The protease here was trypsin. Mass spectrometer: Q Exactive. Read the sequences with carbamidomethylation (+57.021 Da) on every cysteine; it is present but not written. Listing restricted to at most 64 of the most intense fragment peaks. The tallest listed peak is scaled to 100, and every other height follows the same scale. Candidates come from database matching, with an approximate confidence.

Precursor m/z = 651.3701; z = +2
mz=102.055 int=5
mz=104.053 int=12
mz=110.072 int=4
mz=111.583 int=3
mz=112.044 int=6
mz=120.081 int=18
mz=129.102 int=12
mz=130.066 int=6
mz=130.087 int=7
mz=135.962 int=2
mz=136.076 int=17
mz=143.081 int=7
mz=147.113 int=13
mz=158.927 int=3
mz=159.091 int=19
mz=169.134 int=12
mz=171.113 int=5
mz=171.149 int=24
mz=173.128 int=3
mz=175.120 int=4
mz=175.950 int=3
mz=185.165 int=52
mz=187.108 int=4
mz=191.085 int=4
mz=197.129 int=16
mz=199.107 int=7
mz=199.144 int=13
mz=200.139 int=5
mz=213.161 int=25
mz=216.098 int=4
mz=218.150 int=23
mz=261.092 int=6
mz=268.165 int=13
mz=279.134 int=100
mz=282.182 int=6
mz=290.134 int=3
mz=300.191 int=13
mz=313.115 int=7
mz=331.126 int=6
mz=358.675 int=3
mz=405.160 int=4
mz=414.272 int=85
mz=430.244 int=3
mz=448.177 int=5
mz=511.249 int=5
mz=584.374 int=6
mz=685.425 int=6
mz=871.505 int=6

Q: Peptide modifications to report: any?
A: None to report.

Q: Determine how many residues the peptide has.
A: Length: 12 residues.

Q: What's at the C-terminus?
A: Lysine, symbol K.

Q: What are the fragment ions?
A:
147.113,y1 +K
218.150,y2 +A
414.272,y4 +PV
584.374,y6 +GI
685.425,y7 +T
871.505,y8 +W
213.161,b2 +IV
300.191,b3 +S
129.102,y1-H2O
130.087,y1-NH3
200.139,y2-H2O
282.182,b3-H2O
185.165,a2
169.134,PV-CO internal
171.113,GI internal
187.108,VS internal
197.129,PV internal
268.165,GIP internal
405.160,SMW internal
104.053,imm(M)
159.091,imm(W)

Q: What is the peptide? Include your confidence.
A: IVSMWTGIPVAK
Reliability: very strong
Next best: none close

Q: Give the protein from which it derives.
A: Chaperone protein ClpB (clpB, A0AA87TF51, Treponema medium), residues 543 to 554 (shared; other genes: 1).

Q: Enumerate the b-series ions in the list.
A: b2 and b3.